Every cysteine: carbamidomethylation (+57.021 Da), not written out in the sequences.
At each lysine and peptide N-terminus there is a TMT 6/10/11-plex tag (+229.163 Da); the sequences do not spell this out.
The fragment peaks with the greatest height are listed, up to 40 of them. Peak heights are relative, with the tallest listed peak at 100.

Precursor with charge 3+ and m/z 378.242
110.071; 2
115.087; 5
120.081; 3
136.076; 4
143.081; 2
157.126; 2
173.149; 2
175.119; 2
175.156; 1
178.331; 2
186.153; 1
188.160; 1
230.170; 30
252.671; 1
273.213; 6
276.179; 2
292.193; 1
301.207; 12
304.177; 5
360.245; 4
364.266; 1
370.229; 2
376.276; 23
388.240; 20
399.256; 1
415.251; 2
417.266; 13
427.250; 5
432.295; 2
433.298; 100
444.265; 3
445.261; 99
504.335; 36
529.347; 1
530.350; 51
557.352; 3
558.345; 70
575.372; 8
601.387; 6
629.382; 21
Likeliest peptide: ASGLAAGK (0.99)
Modified residues: only the fixed ones
Chemical formula: C44[13C]8H91N11[15N]2O14
Calculated monoisotopic mass: 1131.7018 Da
Explained intensity: 93%
Bond coverage: 7 of 7
Protein: Trifunctional purine biosynthetic protein adenosine-3 (GART, P22102)
Protein positions: 149-156
Protein's organism: Homo sapiens
Precursor neutral mass: 1131.704 Da
Order not fixed by the main ion series: none
Annotated peaks:
115.087 internal-AA-28
143.081 internal-AA
230.170 whole tag
252.671 y3^2+
273.213 a1
301.207 b1
360.245 a2
370.229 b2-18
376.276 y1
388.240 b2
417.266 a3
427.250 b3-18
433.298 y2
445.261 b3
504.335 y3
530.350 a4
558.345 b4
575.372 y4
601.387 a5
629.382 b5

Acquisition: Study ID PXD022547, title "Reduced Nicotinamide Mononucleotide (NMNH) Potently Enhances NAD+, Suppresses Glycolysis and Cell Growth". Species sampled: Homo sapiens. Conditions of this sample: material: cultured cells. Proteins were subjected to digestion with trypsin. Instrument and fragmentation method: Orbitrap Fusion Lumos, HCD.